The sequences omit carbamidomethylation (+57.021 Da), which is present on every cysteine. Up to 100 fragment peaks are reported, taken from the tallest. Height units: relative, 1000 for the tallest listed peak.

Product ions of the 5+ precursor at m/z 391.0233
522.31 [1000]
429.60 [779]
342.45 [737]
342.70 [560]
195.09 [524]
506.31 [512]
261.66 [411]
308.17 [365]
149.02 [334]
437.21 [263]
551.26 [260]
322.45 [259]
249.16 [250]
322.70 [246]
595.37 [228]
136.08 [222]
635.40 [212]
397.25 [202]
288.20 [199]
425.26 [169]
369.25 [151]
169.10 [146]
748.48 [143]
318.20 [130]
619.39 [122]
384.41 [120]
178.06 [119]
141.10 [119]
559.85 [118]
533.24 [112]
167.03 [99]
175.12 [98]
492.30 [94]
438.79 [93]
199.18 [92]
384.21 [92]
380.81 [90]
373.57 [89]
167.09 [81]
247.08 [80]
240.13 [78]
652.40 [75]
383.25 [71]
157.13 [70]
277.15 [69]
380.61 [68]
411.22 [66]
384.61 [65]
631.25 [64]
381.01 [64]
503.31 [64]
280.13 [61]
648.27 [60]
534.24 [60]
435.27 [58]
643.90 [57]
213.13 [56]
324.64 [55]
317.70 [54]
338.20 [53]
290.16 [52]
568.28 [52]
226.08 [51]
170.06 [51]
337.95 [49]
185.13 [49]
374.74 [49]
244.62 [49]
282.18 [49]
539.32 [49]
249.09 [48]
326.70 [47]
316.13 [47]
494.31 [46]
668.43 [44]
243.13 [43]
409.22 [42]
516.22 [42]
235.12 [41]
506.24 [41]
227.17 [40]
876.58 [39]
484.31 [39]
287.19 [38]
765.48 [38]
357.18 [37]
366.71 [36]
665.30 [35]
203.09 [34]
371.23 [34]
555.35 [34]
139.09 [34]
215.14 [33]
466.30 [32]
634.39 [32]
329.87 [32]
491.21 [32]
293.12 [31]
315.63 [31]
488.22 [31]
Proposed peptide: GHLENNPALEKLLPHIR
P(correct): 99%
Mods: none | Cleavages seen: 15 of 16 | Organism: Homo sapiens | Precursor neutral mass: 1950.080 Da | Order not fixed by the main ion series: G1-H2
Fragment annotation: 141.10 is PA-CO internal, 157.13 is AL-CO internal, 167.09 is a2+, 169.10 is PA internal, 175.12 is y1+, 185.13 is AL internal, 195.09 is b2+, 199.18 is LL-CO internal, 213.13 is y3++, 215.14 is LE-CO internal, 227.17 is LL internal, 235.12 is PH internal, 243.13 is LE internal, 261.66 is y4++, 282.18 is PAL internal, 288.20 is y2+, 290.16 is b3-H2O+, 308.17 is b3+, 318.20 is y5++, 324.64 is b6-NH3++, 357.18 is LEN internal, 371.23 is LEK internal, 373.57 is y9+++, 374.74 is y6++, 397.25 is y10+++, 409.22 is a4+, 411.22 is PALE internal, 425.26 is y3+, 429.60 is y11+++, 437.21 is b4+, 438.79 is y7++, 484.31 is LEKL internal, 494.31 is y8-H2O++, 503.31 is y8++, 522.31 is y4+, 533.24 is b5-H2O+, 539.32 is PALEK internal, 551.26 is b5+, 559.85 is y9++, 595.37 is y10++, 635.40 is y5+, 643.90 is y11++, 648.27 is b6-NH3+, 652.40 is PALEKL internal, 665.30 is b6+, 748.48 is y6+, 876.58 is y7+

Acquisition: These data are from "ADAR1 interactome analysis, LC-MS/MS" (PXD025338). The material is from Homo sapiens. The sample: strain: HEK-293T; material: cells. Peptides were produced with trypsin as the protease. Peptides were fragmented with HCD and the spectra were recorded on Q Exactive.